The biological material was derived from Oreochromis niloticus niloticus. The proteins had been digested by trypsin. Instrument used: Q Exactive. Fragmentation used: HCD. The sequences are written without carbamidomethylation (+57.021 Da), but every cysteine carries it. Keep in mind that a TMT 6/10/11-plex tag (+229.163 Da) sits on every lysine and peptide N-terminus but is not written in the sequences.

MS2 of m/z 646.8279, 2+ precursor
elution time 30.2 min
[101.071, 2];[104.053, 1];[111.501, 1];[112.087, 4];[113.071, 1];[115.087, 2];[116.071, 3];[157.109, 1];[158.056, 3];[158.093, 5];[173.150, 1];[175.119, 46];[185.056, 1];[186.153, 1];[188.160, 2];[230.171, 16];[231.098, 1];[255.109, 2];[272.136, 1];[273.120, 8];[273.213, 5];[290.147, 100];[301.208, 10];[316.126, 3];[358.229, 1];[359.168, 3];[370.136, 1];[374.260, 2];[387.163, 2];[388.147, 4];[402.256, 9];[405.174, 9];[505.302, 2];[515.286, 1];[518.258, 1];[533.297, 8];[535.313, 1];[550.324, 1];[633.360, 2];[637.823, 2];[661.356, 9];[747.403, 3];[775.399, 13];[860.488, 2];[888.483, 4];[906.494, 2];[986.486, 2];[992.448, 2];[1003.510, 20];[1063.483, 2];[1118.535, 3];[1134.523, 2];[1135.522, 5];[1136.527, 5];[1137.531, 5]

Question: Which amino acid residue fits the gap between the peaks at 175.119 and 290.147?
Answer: The interval measures 115.028 and matches aspartate (D), residue mass 115.027.

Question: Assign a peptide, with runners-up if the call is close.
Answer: ATMQDLNDR
Conf.: confident

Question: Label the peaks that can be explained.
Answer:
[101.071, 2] immonium Q;[104.053, 1] immonium M;[111.501, 1] n/a;[112.087, 4] immonium R-NH3;[113.071, 1] n/a;[115.087, 2] n/a;[116.071, 3] n/a;[157.109, 1] y1-H2O;[158.056, 3] n/a;[158.093, 5] y1-NH3;[173.150, 1] n/a;[175.119, 46] y1;[185.056, 1] n/a;[186.153, 1] n/a;[188.160, 2] n/a;[230.171, 16] whole tag;[231.098, 1] n/a;[255.109, 2] n/a;[272.136, 1] y2-H2O;[273.120, 8] y2-NH3;[273.213, 5] a1;[290.147, 100] y2;[301.208, 10] b1;[316.126, 3] n/a;[358.229, 1] n/a;[359.168, 3] n/a;[370.136, 1] n/a;[374.260, 2] a2;[387.163, 2] y3-NH3;[388.147, 4] n/a;[402.256, 9] b2;[405.174, 9] n/a;[505.302, 2] a3;[515.286, 1] b3-H2O;[518.258, 1] n/a;[533.297, 8] b3;[535.313, 1] n/a;[550.324, 1] n/a;[633.360, 2] a4;[637.823, 2] parent-H2O 2+;[661.356, 9] b4;[747.403, 3] n/a;[775.399, 13] n/a;[860.488, 2] n/a;[888.483, 4] n/a;[906.494, 2] n/a;[986.486, 2] b7-NH3;[992.448, 2] y8;[1003.510, 20] b7;[1063.483, 2] n/a;[1118.535, 3] b8;[1134.523, 2] n/a;[1135.522, 5] n/a;[1136.527, 5] n/a;[1137.531, 5] n/a

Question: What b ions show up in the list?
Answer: b1, b2, b3, b4, b7 and b8.

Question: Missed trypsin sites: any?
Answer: Zero.